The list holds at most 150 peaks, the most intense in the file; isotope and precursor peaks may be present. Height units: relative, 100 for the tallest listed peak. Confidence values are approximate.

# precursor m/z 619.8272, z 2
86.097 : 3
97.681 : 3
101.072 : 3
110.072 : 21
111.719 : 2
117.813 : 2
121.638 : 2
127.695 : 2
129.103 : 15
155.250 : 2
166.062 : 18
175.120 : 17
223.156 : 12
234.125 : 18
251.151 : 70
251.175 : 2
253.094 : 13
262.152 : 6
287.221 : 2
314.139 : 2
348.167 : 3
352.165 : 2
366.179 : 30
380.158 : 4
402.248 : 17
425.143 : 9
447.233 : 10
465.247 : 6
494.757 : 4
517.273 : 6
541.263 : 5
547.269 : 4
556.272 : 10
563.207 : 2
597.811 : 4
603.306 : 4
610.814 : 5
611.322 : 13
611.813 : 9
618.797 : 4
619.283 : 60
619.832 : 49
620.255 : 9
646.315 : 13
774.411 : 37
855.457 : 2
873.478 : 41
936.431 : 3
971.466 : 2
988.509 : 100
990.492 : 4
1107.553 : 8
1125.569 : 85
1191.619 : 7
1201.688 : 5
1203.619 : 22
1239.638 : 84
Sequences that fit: {"LHDVKEDVQR": "firm"}
Modified residues: none
Monoisotopic mass: 1237.6415 Da
Precursor mass error: -1.3 ppm
Share of listed intensity explained: 63%
Cleavages seen: 8 of 9
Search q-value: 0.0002
Protein match: RNA polymerase sigma factor RpoD (rpoD, A0ABD0BMB7)
Neutral mass: 1237.640 Da
Residues whose order the peaks leave open: V8-Q9
What each peak is: 86.097 is immonium L/I, 101.072 is immonium Q, 110.072 is immonium H, 175.120 is y1, 223.156 is a2, 251.151 is b2, 253.094 is int. HD, 348.167 is b3-H2O, 352.165 is int. HDV, 366.179 is b3, 402.248 is y3, 447.233 is b4-H2O, 465.247 is b4, 494.757 is y8++, 517.273 is y4, 611.322 is precursor-NH3++, 619.832 is precursor++, 646.315 is y5, 774.411 is y6, 873.478 is y7, 988.509 is y8, 1107.553 is y9-H2O, 1125.569 is y9

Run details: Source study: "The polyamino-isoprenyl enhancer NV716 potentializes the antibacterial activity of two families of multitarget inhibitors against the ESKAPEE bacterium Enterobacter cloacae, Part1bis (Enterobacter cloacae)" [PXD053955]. Sampled organism(s): Enterobacter cloacae. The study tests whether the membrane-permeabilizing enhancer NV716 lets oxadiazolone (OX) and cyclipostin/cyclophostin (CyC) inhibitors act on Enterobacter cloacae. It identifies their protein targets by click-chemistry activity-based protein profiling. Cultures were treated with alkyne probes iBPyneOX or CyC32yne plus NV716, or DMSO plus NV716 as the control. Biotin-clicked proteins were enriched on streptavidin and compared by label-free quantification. Conditions of this sample: strain: ATCC 23355; material: cell lysate; extract: streptavidin enrichment of click-labelled proteins. Proteins were subjected to digestion with trypsin. The measurements were made on Q Exactive Plus. Peaks come from MaxQuant's processed lists, in which most multiply charged fragments are given as 1+.